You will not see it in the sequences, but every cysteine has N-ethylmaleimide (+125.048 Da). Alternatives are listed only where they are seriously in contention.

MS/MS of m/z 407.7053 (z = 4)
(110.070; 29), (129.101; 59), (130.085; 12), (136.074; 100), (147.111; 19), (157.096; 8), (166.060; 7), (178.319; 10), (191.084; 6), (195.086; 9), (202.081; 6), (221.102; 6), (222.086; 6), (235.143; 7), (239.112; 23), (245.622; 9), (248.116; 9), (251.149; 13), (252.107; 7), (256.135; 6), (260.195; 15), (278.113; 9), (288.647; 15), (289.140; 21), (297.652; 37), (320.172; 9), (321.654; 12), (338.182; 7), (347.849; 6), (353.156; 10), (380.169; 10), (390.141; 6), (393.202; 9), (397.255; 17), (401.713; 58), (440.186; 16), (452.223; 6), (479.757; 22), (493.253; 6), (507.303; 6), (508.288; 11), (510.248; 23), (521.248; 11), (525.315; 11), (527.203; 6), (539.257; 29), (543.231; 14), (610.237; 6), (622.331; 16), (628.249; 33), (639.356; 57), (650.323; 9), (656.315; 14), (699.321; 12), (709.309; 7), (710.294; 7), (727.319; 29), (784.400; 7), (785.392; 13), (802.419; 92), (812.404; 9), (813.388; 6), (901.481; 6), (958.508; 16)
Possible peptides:
  VTHNSMGVYNQHLK (confidence 99%)
Chemical formula: C70H110N22O21S | Calculated monoisotopic mass: 1626.7937 Da | Intensity explained: 77% | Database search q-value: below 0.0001 | Neutral mass: 1626.792 Da | Specificity: one end was not made by the enzyme | Residues the ladder does not order: T2-H3
Labelled peaks: 147.111 [y1]; 260.195 [y2]; 397.255 [y3]; 525.315 [y4]; 639.356 [y5]; 802.419 [y6]; 401.713 [y6++]; 901.481 [y7]; 958.508 [y8]; 479.757 [y8++]; 320.172 [y8+++]; 510.248 [y13+++]; 338.182 [b3]; 452.223 [b4]; 539.257 [b5]; 727.319 [b7]; 129.101 [y1-H2O]; 130.085 [y1-NH3]; 507.303 [y4-H2O]; 508.288 [y4-NH3]; 622.331 [y5-NH3]; 785.392 [y6-NH3]; 393.202 [y6-NH3++]; 521.248 [b5-H2O]; 709.309 [b7-H2O]; 710.294 [b7-NH3]; 699.321 [a7]; 157.096 [internal GV]; 202.081 [internal NS]; 221.102 [internal TH-H2O]; 239.112 [internal TH]; 251.149 [internal HL]; 252.107 [internal HN]; 278.113 [internal YN]; 353.156 [internal THN]; 380.169 [internal NQH]; 390.141 [internal NSMG]; 440.186 [internal THNS]; 493.253 [internal NQHL]; 543.231 [internal YNQH]; 110.070 [imm(H)]; 136.074 [imm(Y)]

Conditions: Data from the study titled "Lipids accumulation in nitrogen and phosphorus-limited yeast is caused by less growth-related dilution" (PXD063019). Species listed for the study: Yarrowia lipolytica and Rhodotorula toruloides. Proteins were proteolysed with trypsin. Ions fragmented via HCD.